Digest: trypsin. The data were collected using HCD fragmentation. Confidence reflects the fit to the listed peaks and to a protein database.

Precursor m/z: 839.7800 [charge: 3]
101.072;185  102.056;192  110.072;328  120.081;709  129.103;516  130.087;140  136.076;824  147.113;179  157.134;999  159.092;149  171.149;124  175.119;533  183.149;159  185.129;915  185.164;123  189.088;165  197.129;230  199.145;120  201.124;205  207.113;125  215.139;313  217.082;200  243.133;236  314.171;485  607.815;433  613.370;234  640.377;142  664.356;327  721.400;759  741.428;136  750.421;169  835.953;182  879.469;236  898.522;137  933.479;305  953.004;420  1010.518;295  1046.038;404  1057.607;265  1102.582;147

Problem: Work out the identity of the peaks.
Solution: 101.07 -> imm. Q, 102.06 -> imm. E, 120.08 -> imm. F, 157.13 -> a2, 175.12 -> y1, 185.13 -> b2, 201.12 -> internal LS, 215.14 -> internal LE-CO, 243.13 -> internal LE, 314.17 -> b3, 721.40 -> y6, 750.42 -> y13²⁺, 835.95 -> y15²⁺, 879.47 -> y16²⁺, 933.48 -> y8, 953.00 -> y17²⁺, 1010.52 -> y18²⁺, 1046.04 -> y19²⁺, 1102.58 -> y20²⁺

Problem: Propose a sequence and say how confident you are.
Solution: ALEIADFSGNPLSRLPDGFTQLR, 0.90

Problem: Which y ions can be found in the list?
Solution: y1, y6, y8, y13, y15, y16, y17, y18, y19 and y20.